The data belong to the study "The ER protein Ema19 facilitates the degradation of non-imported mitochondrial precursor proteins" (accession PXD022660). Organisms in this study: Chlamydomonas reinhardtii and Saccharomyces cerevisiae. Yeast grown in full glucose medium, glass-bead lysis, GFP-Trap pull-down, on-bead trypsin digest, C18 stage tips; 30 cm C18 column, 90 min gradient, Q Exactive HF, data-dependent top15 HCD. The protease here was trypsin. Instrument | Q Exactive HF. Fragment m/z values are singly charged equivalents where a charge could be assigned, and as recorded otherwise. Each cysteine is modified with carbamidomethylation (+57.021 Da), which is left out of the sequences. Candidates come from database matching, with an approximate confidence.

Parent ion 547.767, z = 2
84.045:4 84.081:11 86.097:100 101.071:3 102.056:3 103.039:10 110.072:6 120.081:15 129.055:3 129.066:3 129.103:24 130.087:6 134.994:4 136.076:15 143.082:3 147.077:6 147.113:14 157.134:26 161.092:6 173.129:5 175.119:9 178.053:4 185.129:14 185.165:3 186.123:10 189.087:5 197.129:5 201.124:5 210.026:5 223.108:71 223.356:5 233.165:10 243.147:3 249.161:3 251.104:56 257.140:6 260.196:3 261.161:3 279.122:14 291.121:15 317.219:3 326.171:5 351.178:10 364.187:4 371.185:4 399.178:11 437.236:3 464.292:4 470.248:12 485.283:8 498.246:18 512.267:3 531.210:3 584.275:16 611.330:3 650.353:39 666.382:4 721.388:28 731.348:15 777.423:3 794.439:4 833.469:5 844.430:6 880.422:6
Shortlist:
  SYIFGGHVSQ, tentative
Precursor neutral mass: 1093.519 Da
Assignments: imm(Q-NH3) at 84.05 | imm(L/I) at 86.10 | imm(Q) at 101.07 | imm(H) at 110.07 | imm(F) at 120.08 | y(1)-H2O at 129.07 | imm(Y) at 136.08 | y(1) at 147.08 | a(2) at 223.11 | int IF-CO at 233.17 | b(2) at 251.10 | int IF at 261.16 | int GGHV at 351.18 | b(3) at 364.19 | int FGGH at 399.18 | y(6) at 584.28 | y(7) at 731.35 | y(8) at 844.43